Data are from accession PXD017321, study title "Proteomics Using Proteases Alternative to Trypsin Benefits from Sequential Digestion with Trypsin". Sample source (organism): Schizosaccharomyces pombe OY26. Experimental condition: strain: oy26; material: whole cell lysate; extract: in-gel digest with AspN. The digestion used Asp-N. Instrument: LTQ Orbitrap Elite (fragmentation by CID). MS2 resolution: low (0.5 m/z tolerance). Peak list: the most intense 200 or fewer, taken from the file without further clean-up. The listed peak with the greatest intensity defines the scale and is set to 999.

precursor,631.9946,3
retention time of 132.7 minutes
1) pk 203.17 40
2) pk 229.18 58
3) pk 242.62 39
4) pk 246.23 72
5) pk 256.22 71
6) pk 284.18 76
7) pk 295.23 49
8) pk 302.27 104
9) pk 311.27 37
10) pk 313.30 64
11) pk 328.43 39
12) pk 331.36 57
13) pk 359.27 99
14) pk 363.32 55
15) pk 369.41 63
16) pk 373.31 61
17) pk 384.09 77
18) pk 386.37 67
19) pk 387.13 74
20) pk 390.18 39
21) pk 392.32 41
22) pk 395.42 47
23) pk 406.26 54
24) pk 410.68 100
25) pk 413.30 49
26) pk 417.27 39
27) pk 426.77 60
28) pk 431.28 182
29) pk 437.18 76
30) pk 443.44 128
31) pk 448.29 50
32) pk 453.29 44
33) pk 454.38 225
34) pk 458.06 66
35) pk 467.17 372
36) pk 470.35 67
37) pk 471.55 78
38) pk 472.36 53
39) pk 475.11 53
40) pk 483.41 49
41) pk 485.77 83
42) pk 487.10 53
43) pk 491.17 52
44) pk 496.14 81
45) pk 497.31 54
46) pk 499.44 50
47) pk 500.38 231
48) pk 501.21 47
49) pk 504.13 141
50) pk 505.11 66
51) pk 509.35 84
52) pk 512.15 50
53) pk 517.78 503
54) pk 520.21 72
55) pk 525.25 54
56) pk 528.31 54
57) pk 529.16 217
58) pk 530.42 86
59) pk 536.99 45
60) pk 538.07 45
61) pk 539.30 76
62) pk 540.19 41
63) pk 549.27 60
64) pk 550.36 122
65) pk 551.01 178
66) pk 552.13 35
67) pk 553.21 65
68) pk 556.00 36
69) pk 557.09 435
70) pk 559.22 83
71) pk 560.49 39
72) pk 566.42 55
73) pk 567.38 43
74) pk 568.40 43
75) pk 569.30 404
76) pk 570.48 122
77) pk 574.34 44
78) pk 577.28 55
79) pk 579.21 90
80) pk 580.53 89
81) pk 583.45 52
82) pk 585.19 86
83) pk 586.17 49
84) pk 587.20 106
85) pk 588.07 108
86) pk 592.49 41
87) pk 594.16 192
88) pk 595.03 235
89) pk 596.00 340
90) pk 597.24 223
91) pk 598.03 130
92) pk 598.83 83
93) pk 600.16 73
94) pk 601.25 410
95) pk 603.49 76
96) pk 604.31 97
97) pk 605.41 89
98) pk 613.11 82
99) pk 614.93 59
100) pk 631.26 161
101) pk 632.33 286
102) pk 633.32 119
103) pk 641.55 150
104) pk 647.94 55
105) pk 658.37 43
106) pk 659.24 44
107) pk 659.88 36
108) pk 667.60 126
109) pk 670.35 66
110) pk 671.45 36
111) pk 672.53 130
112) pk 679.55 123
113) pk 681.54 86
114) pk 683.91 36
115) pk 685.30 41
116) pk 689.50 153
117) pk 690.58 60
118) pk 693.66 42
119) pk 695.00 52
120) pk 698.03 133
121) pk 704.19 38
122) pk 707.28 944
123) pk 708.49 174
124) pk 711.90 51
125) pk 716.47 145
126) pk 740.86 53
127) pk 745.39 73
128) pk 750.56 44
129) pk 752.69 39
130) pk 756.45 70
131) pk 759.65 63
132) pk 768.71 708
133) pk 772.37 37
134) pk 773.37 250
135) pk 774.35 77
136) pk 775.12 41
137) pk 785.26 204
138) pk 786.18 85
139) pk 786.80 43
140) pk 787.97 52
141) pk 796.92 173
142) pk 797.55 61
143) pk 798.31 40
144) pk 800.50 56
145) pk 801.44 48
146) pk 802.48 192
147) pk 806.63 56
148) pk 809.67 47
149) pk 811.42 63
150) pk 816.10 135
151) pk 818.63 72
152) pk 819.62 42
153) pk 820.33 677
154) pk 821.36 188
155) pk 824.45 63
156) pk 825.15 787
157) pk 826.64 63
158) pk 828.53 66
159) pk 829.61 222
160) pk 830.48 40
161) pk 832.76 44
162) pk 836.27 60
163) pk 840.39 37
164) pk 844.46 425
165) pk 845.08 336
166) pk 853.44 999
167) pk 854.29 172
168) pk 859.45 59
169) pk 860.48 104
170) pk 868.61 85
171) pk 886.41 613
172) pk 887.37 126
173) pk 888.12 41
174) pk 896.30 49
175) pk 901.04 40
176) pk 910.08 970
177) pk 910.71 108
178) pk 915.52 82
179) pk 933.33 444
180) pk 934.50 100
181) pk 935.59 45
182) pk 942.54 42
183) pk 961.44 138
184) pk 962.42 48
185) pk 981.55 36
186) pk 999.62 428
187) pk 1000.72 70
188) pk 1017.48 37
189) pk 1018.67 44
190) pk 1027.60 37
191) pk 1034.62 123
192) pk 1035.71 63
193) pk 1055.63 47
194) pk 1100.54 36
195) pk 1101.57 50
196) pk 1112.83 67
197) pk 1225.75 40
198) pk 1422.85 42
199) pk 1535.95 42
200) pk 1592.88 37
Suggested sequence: DSVEYIIITDSEGILGIG (high, 99%)
PTMs: none | Elemental formula: C84H136N18O31 | Monoisotopic mass: 1892.9619 Da | Precursor mass error: +0.0 ppm | Matched intensity: 34% | Bonds covered: 13 of 17 | Observed mass: 1892.962 Da | Order not fixed by the main ion series: D1-V3, E4-Y5, G13-I14
Peak annotations: 359.27 (y4), 467.17 (b8++), 517.78 (b9++), 529.16 (y6), 594.16 (b5), 658.37 (y7), 707.28 (b6), 745.39 (y8), 768.71 (b14++), 816.10 (b15-H2O++), 820.33 (b7), 821.36 (b7 isotope), 825.15 (b15++), 844.46 (b16-H2O++), 853.44 (b16++), 860.48 (y9), 910.08 (b17++), 933.33 (b8), 934.50 (b8 isotope), 961.44 (y10), 962.42 (y10 isotope), 1034.62 (b9), 1035.71 (b9 isotope), 1592.88 (y15)